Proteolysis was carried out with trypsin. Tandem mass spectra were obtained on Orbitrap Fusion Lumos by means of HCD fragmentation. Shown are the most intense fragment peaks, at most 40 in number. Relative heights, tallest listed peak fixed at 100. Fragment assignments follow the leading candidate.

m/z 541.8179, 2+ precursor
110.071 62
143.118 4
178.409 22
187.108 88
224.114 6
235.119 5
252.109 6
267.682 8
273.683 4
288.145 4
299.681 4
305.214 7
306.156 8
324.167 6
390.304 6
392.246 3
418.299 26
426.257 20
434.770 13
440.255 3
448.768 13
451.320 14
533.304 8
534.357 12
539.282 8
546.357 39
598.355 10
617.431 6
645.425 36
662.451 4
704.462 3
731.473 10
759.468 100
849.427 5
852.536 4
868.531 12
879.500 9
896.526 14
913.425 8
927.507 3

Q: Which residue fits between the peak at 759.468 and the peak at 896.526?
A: The separation is 137.058, consistent with histidine (H) at residue mass 137.059.

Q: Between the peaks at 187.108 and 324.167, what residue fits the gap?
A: That is a gap of 137.059, so it matches histidine (H) (residue mass 137.059).

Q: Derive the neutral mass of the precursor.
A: 1081.621 Da, i.e. (m/z − 1.00728) × 2.

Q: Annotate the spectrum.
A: 187.108 y2, 324.167 y3, 418.299 b1, 546.357 b2, 645.425 b3, 759.468 b4, 896.526 b5, 448.768 b5++, 306.156 y3-H2O, 879.500 b5-NH3, 440.255 b5-NH3++, 390.304 a1, 617.431 a3, 731.473 a4, 868.531 a5, 533.304 precursor-NH3++, 224.114 internal NH-CO, 235.119 internal HP, 252.109 internal NH, 110.071 immonium H, 305.214 intact tag

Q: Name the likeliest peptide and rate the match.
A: (+304.21)-IQVNHPA
How sure: good
Alternative assignments: none

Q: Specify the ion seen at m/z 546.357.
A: Identity of m/z 546.357: b2 - the first 2 residues (IQ), charge 1+.

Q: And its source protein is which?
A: Deoxyribose-phosphate aldolase (DERA, Q9Y315), residues 18 to 24.

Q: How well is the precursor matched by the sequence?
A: Theoretical m/z = 541.8175, thus error = +0.7 ppm.